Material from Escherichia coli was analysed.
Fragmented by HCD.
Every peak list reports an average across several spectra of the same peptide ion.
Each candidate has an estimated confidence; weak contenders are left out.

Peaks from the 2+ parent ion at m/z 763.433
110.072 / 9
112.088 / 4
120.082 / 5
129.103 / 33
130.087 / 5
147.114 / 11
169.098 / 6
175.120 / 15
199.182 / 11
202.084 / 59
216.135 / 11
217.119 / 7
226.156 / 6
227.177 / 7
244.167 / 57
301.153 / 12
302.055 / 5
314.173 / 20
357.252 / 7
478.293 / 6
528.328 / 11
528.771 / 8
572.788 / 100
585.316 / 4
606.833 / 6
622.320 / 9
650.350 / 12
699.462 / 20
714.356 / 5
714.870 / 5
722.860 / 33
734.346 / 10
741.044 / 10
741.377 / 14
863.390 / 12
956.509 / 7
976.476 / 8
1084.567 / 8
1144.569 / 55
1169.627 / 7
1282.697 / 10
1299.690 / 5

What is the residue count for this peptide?
Residues: 13.

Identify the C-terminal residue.
K, that is, lysine.

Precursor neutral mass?
It comes to 1524.851 Da, via (m/z − 1.00728) × 2.

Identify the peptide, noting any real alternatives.
LLSKQNEENLLPK, probability 99%

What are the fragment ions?
147.114	y1
244.167	y2
357.252	y3
956.509	y8
1084.567	y9
606.833	y10^2
1299.690	y11
650.350	y11^2
227.177	b2
528.771	b9^2
1169.627	b10
585.316	b10^2
1282.697	b11
129.103	y1-H2O
130.087	y1-NH3
226.156	y2-H2O
199.182	a2

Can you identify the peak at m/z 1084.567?
m/z 1084.567, ion y9, the last 9 residues (QNEENLLPK), charge 1+.